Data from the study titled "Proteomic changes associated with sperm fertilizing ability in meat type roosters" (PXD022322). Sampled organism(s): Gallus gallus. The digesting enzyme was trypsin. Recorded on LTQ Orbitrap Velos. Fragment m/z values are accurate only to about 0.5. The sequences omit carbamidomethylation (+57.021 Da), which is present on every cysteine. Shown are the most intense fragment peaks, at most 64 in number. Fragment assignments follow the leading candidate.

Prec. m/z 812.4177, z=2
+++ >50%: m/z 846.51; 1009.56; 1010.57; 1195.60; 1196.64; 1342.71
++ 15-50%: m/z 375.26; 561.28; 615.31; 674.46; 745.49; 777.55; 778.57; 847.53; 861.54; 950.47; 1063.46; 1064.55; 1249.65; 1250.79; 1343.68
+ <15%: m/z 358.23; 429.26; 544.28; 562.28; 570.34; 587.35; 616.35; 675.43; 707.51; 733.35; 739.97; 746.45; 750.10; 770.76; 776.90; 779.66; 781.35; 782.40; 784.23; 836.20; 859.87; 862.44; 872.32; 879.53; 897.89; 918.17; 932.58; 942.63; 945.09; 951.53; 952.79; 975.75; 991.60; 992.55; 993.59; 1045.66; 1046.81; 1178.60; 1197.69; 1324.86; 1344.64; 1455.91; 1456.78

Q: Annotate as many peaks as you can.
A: 358.23 (y3-17); 375.26 (y3); 429.26 (b4); 544.28 (y4-17); 561.28 (y4); 562.28 (y4 13C); 587.35 (a5); 615.31 (b5); 616.35 (b5 13C); 674.46 (y5); 675.43 (y5 13C); 745.49 (y6); 746.45 (y6 13C); 776.90 (y12^2); 778.57 (b6); 779.66 (b6 13C); 846.51 (y7); 847.53 (y7 13C); 861.54 (b7-18); 862.44 (b7-18 13C); 879.53 (b7); 932.58 (b8-18); 950.47 (b8); 951.53 (b8 13C); 991.60 (y8-18); 992.55 (y8-17); 993.59 (y8-17 13C); 1009.56 (y8); 1010.57 (y8 13C); 1045.66 (b9-18); 1178.60 (y9-17); 1195.60 (y9); 1196.64 (y9 13C); 1249.65 (b10); 1250.79 (b10 13C); 1342.71 (y10); 1343.68 (y10 13C); 1455.91 (y11); 1456.78 (y11 13C)

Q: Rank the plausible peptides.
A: APIFWYTALWNNK, probability 0.99

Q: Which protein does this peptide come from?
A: Glutathione S-transferase 2 (GSTM2, P20136), residues 206 to 218.

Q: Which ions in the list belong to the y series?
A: y3, y4, y5, y6, y7, y8, y9, y10, y11 and y12.

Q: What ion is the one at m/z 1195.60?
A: m/z 1195.60 corresponds to y9, i.e. the last 9 residues (WYTALWNNK), charge 1+.